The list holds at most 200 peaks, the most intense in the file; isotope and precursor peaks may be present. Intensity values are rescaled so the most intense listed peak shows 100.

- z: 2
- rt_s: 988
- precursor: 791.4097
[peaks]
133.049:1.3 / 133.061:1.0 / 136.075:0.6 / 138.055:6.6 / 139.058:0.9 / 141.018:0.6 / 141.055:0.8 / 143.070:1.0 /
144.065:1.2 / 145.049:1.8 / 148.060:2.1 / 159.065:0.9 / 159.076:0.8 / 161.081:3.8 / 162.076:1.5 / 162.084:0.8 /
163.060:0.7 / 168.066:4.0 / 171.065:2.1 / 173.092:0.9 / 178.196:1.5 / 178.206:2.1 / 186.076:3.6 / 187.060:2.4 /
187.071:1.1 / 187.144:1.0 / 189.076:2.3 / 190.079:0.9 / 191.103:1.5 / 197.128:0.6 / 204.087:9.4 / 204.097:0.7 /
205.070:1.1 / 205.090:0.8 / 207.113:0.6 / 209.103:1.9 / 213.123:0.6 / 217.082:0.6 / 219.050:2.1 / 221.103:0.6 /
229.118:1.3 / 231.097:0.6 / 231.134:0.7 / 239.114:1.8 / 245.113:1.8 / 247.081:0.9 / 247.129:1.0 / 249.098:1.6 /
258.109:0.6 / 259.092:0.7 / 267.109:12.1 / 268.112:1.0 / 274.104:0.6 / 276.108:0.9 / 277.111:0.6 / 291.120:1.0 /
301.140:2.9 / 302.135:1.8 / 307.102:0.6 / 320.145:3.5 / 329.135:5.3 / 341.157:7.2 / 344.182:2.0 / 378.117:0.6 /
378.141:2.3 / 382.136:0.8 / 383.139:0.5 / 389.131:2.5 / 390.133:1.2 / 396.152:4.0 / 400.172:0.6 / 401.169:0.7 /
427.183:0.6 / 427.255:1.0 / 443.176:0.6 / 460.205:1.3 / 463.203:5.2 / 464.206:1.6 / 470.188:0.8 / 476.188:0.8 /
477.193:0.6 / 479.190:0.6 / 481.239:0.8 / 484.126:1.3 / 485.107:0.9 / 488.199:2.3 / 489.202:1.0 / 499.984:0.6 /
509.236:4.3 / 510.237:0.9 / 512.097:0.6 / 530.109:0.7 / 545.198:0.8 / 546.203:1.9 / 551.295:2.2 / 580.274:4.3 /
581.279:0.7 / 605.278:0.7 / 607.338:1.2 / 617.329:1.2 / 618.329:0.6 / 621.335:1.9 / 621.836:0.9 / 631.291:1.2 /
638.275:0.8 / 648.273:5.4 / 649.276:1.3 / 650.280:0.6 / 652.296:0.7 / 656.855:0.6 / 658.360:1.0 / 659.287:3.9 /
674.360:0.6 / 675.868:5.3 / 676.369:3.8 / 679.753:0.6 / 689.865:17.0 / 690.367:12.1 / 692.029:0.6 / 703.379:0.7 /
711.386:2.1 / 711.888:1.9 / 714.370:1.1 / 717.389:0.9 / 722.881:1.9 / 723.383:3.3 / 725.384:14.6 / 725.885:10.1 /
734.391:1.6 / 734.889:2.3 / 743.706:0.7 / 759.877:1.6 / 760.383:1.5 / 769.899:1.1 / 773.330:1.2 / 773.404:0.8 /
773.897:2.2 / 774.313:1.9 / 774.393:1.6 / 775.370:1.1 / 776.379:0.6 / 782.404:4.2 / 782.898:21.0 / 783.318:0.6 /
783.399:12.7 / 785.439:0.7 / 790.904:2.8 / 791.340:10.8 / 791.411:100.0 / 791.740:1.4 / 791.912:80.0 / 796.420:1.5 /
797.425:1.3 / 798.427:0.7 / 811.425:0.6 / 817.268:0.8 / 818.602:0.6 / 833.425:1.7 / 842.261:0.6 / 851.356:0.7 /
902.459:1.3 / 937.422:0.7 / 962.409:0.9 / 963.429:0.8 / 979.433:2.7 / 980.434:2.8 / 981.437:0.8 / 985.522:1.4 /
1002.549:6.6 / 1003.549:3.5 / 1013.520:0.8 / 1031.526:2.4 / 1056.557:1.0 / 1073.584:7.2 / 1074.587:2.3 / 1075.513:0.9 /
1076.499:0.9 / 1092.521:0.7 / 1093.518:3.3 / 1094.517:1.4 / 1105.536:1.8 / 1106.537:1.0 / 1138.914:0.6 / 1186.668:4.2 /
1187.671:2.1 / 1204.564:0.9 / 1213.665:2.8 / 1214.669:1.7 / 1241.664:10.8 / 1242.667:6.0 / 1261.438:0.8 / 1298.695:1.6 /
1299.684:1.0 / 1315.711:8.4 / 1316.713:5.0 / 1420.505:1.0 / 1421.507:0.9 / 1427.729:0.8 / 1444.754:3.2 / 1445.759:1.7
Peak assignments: 133.061 [y1] | 204.097 [y2] | 341.157 [y3] | 551.295 [y5] | 1002.549 [y9] | 1073.584 [y10] | 1186.668 [y11] | 1315.711 [y12] | 658.360 [y12^2+] | 1444.754 [y13] | 722.881 [y13^2+] | 267.109 [b2] | 396.152 [b3] | 509.236 [b4] | 580.274 [b5] | 833.425 [b7] | 1031.526 [b9] | 1241.664 [b11] | 621.335 [b11^2+] | 689.865 [b12^2+] | 725.384 [b13^2+] | 187.071 [y2-NH3] | 985.522 [y9-NH3] | 1056.557 [y10-NH3] | 1298.695 [y12-NH3] | 1427.729 [y13-NH3] | 714.370 [y13-NH3^2+] | 249.098 [b2-H2O] | 378.141 [b3-H2O] | 1013.520 [b9-H2O] | 239.114 [a2] | 481.239 [a4] | 1213.665 [a11] | 782.404 [precursor-H2O^2+] | 782.898 [precursor-NH3^2+] | 791.411 [precursor^2+] | 209.103 [internal HA] | 231.097 [internal EE-CO] | 259.092 [internal EE] | 268.112 [b2 M+1] | 510.237 [b4 M+1] | 581.279 [b5 M+1] | 621.836 [b11^2+ M+1] | 690.367 [b12^2+ M+1] | 725.885 [b13^2+ M+1] | 783.399 [precursor-NH3^2+ M+1] | 791.912 [precursor^2+ M+1] | 1003.549 [y9 M+1] | 1074.587 [y10 M+1] | 1187.671 [y11 M+1] | 1214.669 [a11 M+1] | 1242.667 [b11 M+1] | 1316.713 [y12 M+1] | 1445.759 [y13 M+1]
Best candidate: HEEIAPRPTPIHAN (prob. 99%)
Modified residues: none | Calculated monoisotopic mass: 1580.8059 Da | Cleavages seen: 10 of 13 | Taxon: Physcomitrium patens | Neutral mass: 1580.805 Da | Order taken from the database: P6-R7, P8-T9, P10-I11

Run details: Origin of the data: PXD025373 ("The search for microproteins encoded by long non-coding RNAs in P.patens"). The sample derives from Physcomitrium patens. Sample details: material: gametophore; extract: endogenous peptides. The peptides went into the measurement without being digested by a protease. Tandem mass spectra were obtained on Q Exactive HF by means of HCD fragmentation.